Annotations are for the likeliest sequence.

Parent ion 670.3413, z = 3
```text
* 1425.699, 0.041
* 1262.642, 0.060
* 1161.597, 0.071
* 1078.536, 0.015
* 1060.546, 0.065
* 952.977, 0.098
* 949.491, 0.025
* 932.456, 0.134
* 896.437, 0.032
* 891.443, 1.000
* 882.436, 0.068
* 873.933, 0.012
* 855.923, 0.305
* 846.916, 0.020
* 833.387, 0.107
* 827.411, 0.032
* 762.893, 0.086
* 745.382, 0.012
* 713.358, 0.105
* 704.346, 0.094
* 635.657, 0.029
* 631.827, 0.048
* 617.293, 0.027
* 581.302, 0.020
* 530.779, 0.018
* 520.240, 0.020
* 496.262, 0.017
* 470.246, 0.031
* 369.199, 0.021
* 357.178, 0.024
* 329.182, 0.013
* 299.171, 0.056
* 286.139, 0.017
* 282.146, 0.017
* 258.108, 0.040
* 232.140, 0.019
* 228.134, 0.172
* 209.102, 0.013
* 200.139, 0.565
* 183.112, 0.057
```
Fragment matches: 232.140 -> y2+ | 369.199 -> y3+ | 470.246 -> y4+ | 704.346 -> y6+ | 833.387 -> y7+ | 932.456 -> y8+ | 1060.546 -> y9+ | 530.779 -> y9++ | 1161.597 -> y10+ | 581.302 -> y10++ | 1262.642 -> y11+ | 631.827 -> y11++ | 1425.699 -> y12+ | 713.358 -> y12++ | 762.893 -> y13++ | 827.411 -> y14++ | 855.923 -> y15++ | 891.443 -> y16++ | 228.134 -> b2+ | 299.171 -> b3+ | 846.916 -> y15-H2O++ | 882.436 -> y16-H2O++ | 282.146 -> b3-NH3+ | 200.139 -> a2+ | 258.108 -> AGE internal | 286.139 -> GEV internal | 357.178 -> AGEV internal
Leading candidate: NIAGEVYTTKVESFTHGR, 0.99
Share of listed intensity explained: 90%; Bonds covered: 14 of 17; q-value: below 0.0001

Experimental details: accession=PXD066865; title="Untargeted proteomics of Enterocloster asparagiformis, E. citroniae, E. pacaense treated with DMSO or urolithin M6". Recorded for this sample: material: cell lysate; treatment: vehicle (DMSO); time: 4 h. Digestion of the proteins employed trypsin. Acquisition was done on Orbitrap Fusion.